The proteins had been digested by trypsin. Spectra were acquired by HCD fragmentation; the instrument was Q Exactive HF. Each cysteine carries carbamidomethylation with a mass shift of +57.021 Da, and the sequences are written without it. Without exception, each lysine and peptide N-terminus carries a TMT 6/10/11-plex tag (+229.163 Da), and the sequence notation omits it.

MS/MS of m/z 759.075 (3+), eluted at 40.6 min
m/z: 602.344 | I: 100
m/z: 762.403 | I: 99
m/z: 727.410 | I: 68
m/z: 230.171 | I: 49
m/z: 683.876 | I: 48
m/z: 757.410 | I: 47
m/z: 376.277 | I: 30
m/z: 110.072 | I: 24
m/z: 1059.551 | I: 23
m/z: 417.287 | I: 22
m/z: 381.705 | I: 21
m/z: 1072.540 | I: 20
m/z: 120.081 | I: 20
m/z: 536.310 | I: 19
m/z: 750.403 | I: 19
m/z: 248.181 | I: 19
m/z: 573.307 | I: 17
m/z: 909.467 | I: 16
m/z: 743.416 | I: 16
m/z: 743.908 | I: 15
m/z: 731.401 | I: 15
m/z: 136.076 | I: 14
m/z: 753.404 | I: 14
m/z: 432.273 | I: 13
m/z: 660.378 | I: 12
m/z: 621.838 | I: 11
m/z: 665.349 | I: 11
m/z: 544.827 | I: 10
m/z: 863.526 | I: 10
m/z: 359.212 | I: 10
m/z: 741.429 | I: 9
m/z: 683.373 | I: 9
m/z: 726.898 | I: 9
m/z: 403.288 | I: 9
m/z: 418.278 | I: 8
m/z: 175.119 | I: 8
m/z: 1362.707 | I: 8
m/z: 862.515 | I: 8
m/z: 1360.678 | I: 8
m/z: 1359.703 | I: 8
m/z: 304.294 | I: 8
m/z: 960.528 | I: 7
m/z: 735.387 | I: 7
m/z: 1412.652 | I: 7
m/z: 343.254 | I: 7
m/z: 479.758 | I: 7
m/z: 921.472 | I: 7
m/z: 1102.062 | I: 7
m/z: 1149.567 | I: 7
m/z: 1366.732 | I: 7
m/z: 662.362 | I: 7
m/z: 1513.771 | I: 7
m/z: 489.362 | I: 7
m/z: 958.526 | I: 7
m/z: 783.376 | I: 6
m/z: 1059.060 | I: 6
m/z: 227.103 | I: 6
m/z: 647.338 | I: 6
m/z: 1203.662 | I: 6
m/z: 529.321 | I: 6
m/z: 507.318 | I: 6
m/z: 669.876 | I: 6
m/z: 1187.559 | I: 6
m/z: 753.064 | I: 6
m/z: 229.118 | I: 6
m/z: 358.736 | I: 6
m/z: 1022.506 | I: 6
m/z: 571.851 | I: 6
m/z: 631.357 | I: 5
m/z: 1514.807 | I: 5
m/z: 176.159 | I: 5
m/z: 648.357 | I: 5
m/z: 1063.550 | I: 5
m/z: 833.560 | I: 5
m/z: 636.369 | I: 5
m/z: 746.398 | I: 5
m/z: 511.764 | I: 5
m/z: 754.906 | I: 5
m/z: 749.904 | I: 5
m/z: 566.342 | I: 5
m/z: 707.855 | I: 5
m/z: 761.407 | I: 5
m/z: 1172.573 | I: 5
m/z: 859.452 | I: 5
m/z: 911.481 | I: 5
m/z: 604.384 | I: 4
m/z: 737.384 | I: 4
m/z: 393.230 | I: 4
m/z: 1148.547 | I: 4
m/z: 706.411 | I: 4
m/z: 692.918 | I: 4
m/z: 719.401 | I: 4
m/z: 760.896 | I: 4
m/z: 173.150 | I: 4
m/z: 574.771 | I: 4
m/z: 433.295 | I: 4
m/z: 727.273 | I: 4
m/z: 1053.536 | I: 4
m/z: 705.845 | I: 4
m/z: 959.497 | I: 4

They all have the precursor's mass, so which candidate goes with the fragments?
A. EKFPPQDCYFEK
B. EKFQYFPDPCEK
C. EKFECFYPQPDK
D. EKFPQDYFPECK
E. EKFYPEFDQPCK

D - EKFPQDYFPECK. Count the b and y ions that match: 7 for A, 10 for B, 6 for C, 19 for D and 9 for E.

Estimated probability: 99%
What each peak is:
120.081	imm F
136.076	imm Y
227.103	internal PE
230.171	tag ion
358.736	b2^2
359.212	b1
376.277	y1
381.705	y4^2
432.273	b3^2
536.310	y2
544.827	b5^2
602.344	b6^2
647.338	y3-H2O
665.349	y3
683.876	b7^2
753.064	prec-H2O^3
753.404	prec-NH3^3
757.410	b8^2
762.403	y4
863.526	b3
909.467	y5
1072.540	y6
1187.559	y7
1203.662	b6
1366.732	b7
1412.652	y9